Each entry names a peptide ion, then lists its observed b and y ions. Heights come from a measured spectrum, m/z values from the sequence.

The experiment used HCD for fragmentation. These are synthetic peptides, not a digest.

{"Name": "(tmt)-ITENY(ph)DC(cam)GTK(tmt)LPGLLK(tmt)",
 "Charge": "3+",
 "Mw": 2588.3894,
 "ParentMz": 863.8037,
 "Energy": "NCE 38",
 "peaks": [[343.254,390,"b1"],[376.276,410,"y1"],[378.763,20,"y5(2+)"],[444.302,120,"b2"],[489.360,180,"y2"],[573.345,110,"b3"],[602.444,50,"y3"],[613.934,70,"y7(2+)"],[659.465,90,"y4"],[664.458,60,"y8(2+)"],[687.387,90,"b4"],[692.968,80,"y9(2+)"],[756.518,999,"y5"],[772.984,260,"y10(2+)"],[830.497,20,"y11(2+)"],[860.905,150,"b10(2+)"],[869.602,140,"y6"],[917.447,180,"b11(2+)"],[930.417,30,"b5"],[1009.033,40,"y13(2+)"],[1045.444,140,"b6"],[1051.026,20,"b14(2+)"],[1124.078,70,"y15(2+)"],[1262.496,20,"b8"]]}

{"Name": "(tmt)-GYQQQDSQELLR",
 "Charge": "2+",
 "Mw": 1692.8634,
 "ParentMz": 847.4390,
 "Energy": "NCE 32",
 "peaks": [[175.119,480,"y1"],[287.192,180,"b1"],[288.203,70,"y2"],[401.287,230,"y3"],[450.255,240,"b2"],[530.330,50,"y4"],[578.314,310,"b3"],[658.388,40,"y5"],[706.372,230,"b4"],[745.420,999,"y6"],[834.431,160,"b5"],[860.447,120,"y7"],[949.458,809,"b6"],[988.506,120,"y8"],[1036.490,110,"b7"],[1116.564,150,"y9"],[1164.548,90,"b8"],[1244.623,110,"y10"],[1293.591,260,"b9"],[1406.675,130,"b10"],[1407.686,180,"y11"],[1519.759,140,"b11"]]}

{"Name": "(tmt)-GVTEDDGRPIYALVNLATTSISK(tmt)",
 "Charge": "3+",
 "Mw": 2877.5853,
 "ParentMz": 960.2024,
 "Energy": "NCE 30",
 "peaks": [[287.192,63,"b1"],[376.276,221,"y1"],[386.260,105,"b2"],[463.308,473,"y2"],[487.308,53,"b3"],[530.267,315,"b8(2+)"],[576.392,179,"y3"],[616.350,74,"b4"],[635.335,32,"b10(2+)"],[663.424,294,"y4"],[716.867,53,"b11(2+)"],[731.377,337,"b5"],[752.386,116,"b12(2+)"],[764.472,315,"y5"],[808.928,168,"b13(2+)"],[846.404,778,"b6"],[858.462,315,"b14(2+)"],[865.519,452,"y6"],[915.483,515,"b15(2+)"],[936.556,473,"y7"],[972.025,400,"b16(2+)"],[1007.544,505,"b17(2+)"],[1017.101,999,"y17(2+)"],[1049.640,158,"y8"],[1058.068,210,"b18(2+)"],[1074.615,326,"y18(2+)"],[1108.592,137,"b19(2+)"],[1132.128,63,"y19(2+)"],[1152.108,137,"b20(2+)"],[1163.683,221,"y9"],[1196.650,42,"y20(2+)"],[1208.650,116,"b21(2+)"],[1247.174,116,"y21(2+)"],[1252.166,74,"b22(2+)"],[1262.752,84,"y10"],[1375.836,53,"y11"],[1715.917,32,"b14"],[1820.073,74,"y15"]]}

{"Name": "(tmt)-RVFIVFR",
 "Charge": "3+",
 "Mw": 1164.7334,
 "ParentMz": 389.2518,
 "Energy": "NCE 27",
 "peaks": [[175.119,470,"y1"],[193.639,380,"b1(2+)"],[211.132,60,"y3(2+)"],[243.174,70,"b2(2+)"],[267.674,40,"y4(2+)"],[316.708,150,"b3(2+)"],[322.187,370,"y2"],[373.250,240,"b4(2+)"],[386.271,50,"b1"],[421.256,999,"y3"],[422.784,539,"b5(2+)"],[496.318,230,"b6(2+)"],[534.340,400,"y4"],[681.408,120,"y5"],[745.492,60,"b4"],[780.477,50,"y6"],[844.561,60,"b5"]]}

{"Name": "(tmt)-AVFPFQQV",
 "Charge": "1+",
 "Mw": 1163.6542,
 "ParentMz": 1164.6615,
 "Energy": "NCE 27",
 "peaks": [[246.145,20,"y2"],[301.207,110,"b1"],[374.203,40,"y3"],[400.276,350,"b2"],[521.272,20,"y4"],[547.344,999,"b3"],[618.325,390,"y5"],[644.397,40,"b4"],[765.393,270,"y6"],[791.465,180,"b5"],[864.461,20,"y7"],[919.524,310,"b6"],[1047.583,320,"b7"]]}

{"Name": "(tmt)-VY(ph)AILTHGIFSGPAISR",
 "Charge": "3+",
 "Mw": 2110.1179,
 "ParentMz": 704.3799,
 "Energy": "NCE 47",
 "peaks": [[175.119,310,"y1"],[262.151,80,"y2"],[329.239,450,"b1"],[375.235,40,"y3"],[446.272,20,"y4"],[543.325,110,"y5"],[554.294,50,"b7(2+)"],[572.268,490,"b2"],[582.804,80,"b8(2+)"],[600.346,150,"y6"],[643.305,999,"b3"],[687.378,210,"y7"],[756.389,749,"b4"],[834.447,240,"y8"],[869.474,260,"b5"],[947.531,90,"y9"],[970.521,40,"b6"],[1004.552,290,"y10"],[1141.611,50,"y11"],[1242.659,10,"y12"],[1355.743,20,"y13"]]}

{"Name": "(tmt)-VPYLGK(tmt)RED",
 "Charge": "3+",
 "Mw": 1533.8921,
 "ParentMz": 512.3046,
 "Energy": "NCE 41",
 "peaks": [[329.239,899,"b1"],[419.188,50,"y3"],[426.291,90,"b2"],[473.780,50,"y6(2+)"],[555.311,40,"y7(2+)"],[558.863,70,"b6(2+)"],[589.355,440,"b3"],[603.838,999,"y8(2+)"],[701.435,40,"b8(2+)"],[702.439,60,"b4"],[833.468,60,"y5"],[946.552,60,"y6"],[1109.615,60,"y7"],[1206.668,180,"y8"]]}

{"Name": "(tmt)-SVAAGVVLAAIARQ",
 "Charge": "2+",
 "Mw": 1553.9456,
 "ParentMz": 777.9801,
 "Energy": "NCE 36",
 "peaks": [[147.076,190,"y1"],[303.178,50,"y2"],[317.202,519,"b1"],[374.215,90,"y3"],[416.271,490,"b2"],[487.299,539,"y4"],[534.830,70,"y11(2+)"],[558.336,350,"y5"],[615.366,290,"b5"],[629.373,110,"y6"],[704.945,410,"b13(2+)"],[714.435,999,"b6"],[742.457,120,"y7"],[813.503,390,"b7"],[841.525,210,"y8"],[926.587,180,"b8"],[940.594,110,"y9"],[997.615,480,"y10"],[1068.652,400,"y11"],[1139.690,450,"y12"],[1181.745,70,"b11"],[1238.758,220,"y13"]]}

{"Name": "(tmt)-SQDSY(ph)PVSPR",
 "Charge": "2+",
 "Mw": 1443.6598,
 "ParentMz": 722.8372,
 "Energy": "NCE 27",
 "peaks": [[175.119,230,"y1"],[272.172,999,"y2"],[317.202,110,"b1"],[359.204,340,"y3"],[445.261,90,"b2"],[555.325,190,"y5"],[560.288,889,"b3"],[647.320,80,"b4"],[885.387,619,"y7"],[890.349,220,"b5"],[1000.414,120,"y8"],[1086.471,170,"b7"],[1173.503,180,"b8"]]}

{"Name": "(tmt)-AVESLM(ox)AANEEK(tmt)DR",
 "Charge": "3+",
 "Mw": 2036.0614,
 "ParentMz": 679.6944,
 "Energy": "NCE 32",
 "peaks": [[175.119,999,"y1"],[301.207,250,"b1"],[324.206,250,"y3(2+)"],[388.727,250,"y4(2+)"],[400.276,250,"b2"],[529.318,250,"b3"],[581.307,125,"y8(2+)"],[616.350,375,"b4"],[729.434,375,"b5"],[931.982,375,"b13(2+)"]]}

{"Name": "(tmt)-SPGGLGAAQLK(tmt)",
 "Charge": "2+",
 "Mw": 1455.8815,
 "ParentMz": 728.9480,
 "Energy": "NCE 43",
 "peaks": [[317.202,999,"b1"],[376.276,739,"y1"],[414.255,20,"b2"],[471.276,80,"b3"],[489.360,370,"y2"],[528.298,240,"b4"],[570.851,20,"y10(2+)"],[617.418,230,"y3"],[641.382,100,"b5"],[688.456,230,"y4"],[698.403,190,"b6"],[759.493,90,"y5"],[769.441,180,"b7"],[816.514,210,"y6"],[840.478,130,"b8"],[929.598,30,"y7"],[968.536,120,"b9"],[986.620,60,"y8"],[1043.641,70,"y9"],[1081.620,30,"b10"],[1140.694,220,"y10"]]}

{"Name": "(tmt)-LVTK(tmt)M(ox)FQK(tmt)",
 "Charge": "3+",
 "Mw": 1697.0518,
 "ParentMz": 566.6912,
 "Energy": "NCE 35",
 "peaks": [[343.254,999,"b1"],[376.276,999,"y1"],[442.323,400,"b2"],[450.818,599,"b4(2+)"],[504.334,400,"y2"],[597.870,200,"b6(2+)"],[628.875,400,"y6(2+)"],[651.403,400,"y3"],[661.899,200,"b7(2+)"],[678.410,400,"y7(2+)"]]}

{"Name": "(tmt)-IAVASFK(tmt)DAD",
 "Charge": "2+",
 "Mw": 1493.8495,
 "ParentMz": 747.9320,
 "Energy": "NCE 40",
 "peaks": [[343.254,879,"b1"],[414.291,999,"b2"],[513.360,539,"b3"],[584.397,290,"b4"],[588.381,40,"b7(2+)"],[645.895,220,"b8(2+)"],[671.429,190,"b5"],[677.367,170,"y4"],[681.413,20,"b9(2+)"],[818.497,50,"b6"],[824.435,90,"y5"],[911.467,130,"y6"],[982.504,150,"y7"],[1081.573,80,"y8"],[1152.610,150,"y9"]]}

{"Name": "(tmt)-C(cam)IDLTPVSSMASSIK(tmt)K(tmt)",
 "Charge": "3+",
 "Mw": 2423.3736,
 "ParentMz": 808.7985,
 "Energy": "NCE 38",
 "peaks": [[367.270,53,"y2(2+)"],[376.276,666,"y1"],[390.201,491,"b1"],[423.812,35,"y3(2+)"],[467.328,140,"y4(2+)"],[503.285,210,"b2"],[510.845,193,"y5(2+)"],[546.363,140,"y6(2+)"],[611.883,88,"y7(2+)"],[618.312,999,"b3"],[655.399,88,"y8(2+)"],[698.915,228,"y9(2+)"],[731.396,491,"b4"],[733.534,263,"y2"],[748.450,105,"y10(2+)"],[796.976,631,"y11(2+)"],[832.444,964,"b5"],[846.618,88,"y3"],[847.500,158,"y12(2+)"],[904.042,140,"y13(2+)"],[933.650,140,"y4"],[961.555,88,"y14(2+)"],[1020.682,210,"y5"],[1028.565,88,"b7"],[1091.719,193,"y6"],[1202.629,53,"b9"],[1222.759,70,"y7"],[1309.791,70,"y8"],[1396.823,70,"y9"],[1592.945,88,"y11"]]}